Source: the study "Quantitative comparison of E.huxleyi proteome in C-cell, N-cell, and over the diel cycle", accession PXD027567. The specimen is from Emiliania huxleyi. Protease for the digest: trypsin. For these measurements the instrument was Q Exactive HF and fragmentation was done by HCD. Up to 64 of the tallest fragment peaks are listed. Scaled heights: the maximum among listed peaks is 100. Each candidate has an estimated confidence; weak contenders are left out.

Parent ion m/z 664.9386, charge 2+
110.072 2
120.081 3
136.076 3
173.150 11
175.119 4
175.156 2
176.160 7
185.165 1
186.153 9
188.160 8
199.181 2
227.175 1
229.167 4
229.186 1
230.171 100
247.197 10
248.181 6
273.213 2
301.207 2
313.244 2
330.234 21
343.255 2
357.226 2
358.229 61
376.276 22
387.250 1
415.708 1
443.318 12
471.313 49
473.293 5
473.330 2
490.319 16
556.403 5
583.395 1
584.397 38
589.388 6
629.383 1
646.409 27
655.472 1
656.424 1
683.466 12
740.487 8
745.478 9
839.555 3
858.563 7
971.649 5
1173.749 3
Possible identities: {"[TMT6plex]-QLLVGVNK[TMT6plex]": "confident"}
Modified residues: a TMT 6/10/11-plex tag on the N-terminus and a TMT 6/10/11-plex tag on K8
Bonds covered: 7 of 7
Measured neutral mass: 1327.863 Da
Order taken from the database: none
Annotated peaks: tag ion = 230.171; b1 = 358.229; b2 = 471.313; b3 = 584.397; y4 = 646.409; y1 = 376.276; a1 = 330.234; y2 = 490.319; b4 = 683.466; a2 = 443.318; y5 = 745.478; b5 = 740.487; y6 = 858.563; y3 = 589.388; y2-NH3 = 473.293; y7 = 971.649; a3 = 556.403; b6 = 839.555; int. LL-CO = 199.181; y4-NH3 = 629.383; int. LL = 227.175; precursor-NH3(2+) = 656.424; a4 = 655.472